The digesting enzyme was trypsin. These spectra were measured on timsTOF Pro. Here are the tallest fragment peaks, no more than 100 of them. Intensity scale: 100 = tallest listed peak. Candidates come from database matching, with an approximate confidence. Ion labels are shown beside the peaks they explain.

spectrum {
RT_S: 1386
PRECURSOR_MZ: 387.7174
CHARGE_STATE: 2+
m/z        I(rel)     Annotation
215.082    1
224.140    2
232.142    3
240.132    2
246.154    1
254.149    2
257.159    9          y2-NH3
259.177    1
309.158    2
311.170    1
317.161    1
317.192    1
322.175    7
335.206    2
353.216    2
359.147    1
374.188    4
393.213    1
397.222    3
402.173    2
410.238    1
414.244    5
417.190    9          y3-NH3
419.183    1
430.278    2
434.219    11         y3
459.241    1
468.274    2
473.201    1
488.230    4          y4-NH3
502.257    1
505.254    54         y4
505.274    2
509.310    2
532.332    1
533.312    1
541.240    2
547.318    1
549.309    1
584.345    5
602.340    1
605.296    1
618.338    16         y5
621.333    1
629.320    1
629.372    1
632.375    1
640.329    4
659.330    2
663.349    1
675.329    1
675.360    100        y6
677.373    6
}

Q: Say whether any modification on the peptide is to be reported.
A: Yes; carbamidomethylation on C5.

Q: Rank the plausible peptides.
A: VGLAC(+57.02)VR
Reliability: confident
Other candidates: none

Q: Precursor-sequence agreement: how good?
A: That is an error of -2.0 ppm, since the calculated m/z is 387.7182.

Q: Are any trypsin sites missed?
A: The peptide contains none.

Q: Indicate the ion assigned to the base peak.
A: You are looking at y6 at m/z 675.360, which corresponds to the last 6 residues (GLACVR), charge 1+.